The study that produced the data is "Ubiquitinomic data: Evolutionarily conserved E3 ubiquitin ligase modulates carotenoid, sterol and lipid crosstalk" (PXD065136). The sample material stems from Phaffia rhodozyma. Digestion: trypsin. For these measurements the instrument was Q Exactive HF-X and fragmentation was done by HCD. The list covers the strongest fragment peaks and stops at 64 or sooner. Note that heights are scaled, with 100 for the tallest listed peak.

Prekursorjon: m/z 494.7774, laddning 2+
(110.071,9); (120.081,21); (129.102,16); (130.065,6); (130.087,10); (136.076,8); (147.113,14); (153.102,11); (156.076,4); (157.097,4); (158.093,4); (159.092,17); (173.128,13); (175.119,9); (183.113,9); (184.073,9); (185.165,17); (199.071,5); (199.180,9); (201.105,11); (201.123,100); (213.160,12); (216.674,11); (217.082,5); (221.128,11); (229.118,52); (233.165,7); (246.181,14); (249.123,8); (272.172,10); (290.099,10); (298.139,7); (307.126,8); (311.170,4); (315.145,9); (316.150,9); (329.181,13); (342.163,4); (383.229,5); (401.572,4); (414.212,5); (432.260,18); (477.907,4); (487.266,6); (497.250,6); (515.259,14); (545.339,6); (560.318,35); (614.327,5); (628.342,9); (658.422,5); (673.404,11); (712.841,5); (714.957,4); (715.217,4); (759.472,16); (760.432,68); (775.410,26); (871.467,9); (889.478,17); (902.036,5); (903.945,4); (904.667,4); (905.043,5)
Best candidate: VESLGAWVK [firm]
Elemental formula: C46H73N11O13; Monoisotopic mass: 987.5389 Da; Precursor mass error: +1.3 ppm; Explained intensity: 54%; Protein: Protein disulfide-isomerase (A0A0F7SSP2); Protein positions: 214-222; Organism: Phaffia rhodozyma
Ion assignments: 201.123 -> a2, 760.432 -> y7, 229.118 -> b2, 560.318 -> y5, 432.260 -> y3, 889.478 -> y8, 159.092 -> imm W, 129.102 -> y1-H2O, 246.181 -> y2, 147.113 -> y1, 329.181 -> internal-SLGA, 673.404 -> y6, 130.087 -> y1-NH3, 871.467 -> y8-H2O, 316.150 -> b3, 315.145 -> internal-GAW, 298.139 -> b3-H2O, 414.212 -> internal-GAWV, 199.071 -> internal-ES-H2O, 217.082 -> internal-ES